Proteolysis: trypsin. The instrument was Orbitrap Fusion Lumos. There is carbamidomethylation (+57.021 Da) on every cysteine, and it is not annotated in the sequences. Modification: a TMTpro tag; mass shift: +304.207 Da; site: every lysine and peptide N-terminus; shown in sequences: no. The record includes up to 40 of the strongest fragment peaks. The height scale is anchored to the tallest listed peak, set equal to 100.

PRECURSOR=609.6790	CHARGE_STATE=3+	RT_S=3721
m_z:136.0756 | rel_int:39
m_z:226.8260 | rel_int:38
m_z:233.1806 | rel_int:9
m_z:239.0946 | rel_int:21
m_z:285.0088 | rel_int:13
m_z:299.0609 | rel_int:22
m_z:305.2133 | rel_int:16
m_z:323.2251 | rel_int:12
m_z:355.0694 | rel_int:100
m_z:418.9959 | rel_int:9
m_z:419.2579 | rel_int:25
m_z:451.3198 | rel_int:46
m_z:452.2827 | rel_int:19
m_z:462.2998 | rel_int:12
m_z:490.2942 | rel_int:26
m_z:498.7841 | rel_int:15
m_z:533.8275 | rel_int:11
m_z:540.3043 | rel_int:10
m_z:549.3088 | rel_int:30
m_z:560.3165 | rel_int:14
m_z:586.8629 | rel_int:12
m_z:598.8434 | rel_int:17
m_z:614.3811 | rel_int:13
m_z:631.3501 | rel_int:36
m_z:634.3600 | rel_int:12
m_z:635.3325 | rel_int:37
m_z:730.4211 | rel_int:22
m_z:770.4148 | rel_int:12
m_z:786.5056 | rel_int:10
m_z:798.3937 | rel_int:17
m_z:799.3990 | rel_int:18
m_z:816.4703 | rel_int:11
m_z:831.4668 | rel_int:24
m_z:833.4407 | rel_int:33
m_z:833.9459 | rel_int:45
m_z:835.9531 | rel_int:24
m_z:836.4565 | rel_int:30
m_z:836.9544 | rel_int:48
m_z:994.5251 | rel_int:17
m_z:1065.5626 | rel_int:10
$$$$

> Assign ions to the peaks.
560.32,y5
631.35,y6
730.42,y7
831.47,y8
994.53,y9
1065.56,y10
498.78,b6^2
549.31,b7^2
598.84,b8^2
634.36,b9^2
770.41,b12^2
816.47,b5-NH3
540.30,b7-H2O^2
136.08,imm(Y)
305.21,whole tag

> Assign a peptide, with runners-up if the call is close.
{"RGMLAYTVASQGLR": "99%"}

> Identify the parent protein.
Putative pyruvate, phosphate dikinase regulatory protein (Bd1093, Q6MNY2), residues 62 to 75.

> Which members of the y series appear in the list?
y5, y6, y7, y8, y9 and y10.